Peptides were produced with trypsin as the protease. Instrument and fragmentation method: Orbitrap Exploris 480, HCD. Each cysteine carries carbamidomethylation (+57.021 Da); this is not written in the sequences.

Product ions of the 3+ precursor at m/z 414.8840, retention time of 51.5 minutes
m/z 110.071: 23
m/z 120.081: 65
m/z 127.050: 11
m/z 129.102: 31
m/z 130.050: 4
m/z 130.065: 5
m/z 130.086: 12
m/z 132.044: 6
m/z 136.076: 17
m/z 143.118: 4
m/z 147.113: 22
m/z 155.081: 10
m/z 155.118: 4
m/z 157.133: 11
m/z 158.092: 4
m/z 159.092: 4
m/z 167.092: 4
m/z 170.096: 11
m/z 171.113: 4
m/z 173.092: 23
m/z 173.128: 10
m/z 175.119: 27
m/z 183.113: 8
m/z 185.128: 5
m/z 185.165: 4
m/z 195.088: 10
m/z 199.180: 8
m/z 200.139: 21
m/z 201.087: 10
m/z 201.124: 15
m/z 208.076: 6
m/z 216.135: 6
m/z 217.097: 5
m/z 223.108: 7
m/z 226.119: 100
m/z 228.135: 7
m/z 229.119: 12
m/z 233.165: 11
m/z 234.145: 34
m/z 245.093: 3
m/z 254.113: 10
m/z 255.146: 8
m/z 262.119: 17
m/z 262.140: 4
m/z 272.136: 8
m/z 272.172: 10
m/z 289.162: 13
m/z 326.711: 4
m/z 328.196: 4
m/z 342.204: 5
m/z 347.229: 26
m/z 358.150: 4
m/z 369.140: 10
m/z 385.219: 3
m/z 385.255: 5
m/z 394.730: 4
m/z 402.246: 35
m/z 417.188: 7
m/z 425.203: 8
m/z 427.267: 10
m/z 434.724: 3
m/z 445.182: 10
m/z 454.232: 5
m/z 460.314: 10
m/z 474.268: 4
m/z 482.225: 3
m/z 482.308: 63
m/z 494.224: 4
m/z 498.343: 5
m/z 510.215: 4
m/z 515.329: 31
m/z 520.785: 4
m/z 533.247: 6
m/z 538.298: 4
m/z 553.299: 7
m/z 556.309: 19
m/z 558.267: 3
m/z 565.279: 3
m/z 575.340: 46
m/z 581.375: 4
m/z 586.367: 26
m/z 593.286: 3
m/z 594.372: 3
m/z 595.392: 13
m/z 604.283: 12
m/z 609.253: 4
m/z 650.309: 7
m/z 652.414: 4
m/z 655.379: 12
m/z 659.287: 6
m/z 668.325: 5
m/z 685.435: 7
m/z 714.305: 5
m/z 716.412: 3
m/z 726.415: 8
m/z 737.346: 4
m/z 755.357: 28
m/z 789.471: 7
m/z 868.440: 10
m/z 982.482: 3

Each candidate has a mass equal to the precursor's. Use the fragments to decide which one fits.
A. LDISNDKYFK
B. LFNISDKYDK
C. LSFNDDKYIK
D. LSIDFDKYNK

Answer B: LFNISDKYDK.

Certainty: 99%
Ions assigned: 120.08 imm F, 129.10 y(1)-H2O, 130.09 y(1)-NH3, 136.08 imm Y, 147.11 y(1), 233.17 a(2), 262.14 y(2), 425.20 y(3), 434.72 y(7)++, 553.30 y(4), 565.28 y(9)++, 650.31 y(5)-H2O, 668.33 y(5), 737.35 y(6)-H2O, 755.36 y(6), 868.44 y(7), 982.48 y(8)
Looks chimeric with: KAQVEVALLNR, charge 3, m/z 414.25; its peaks: 175.12 y(1), 200.14 b(2), 289.16 y(2), 328.20 b(3), 402.25 y(3), 427.27 b(4), 515.33 y(4), 556.31 b(5), 586.37 y(5), 655.38 b(6), 685.44 y(6), 726.42 b(7)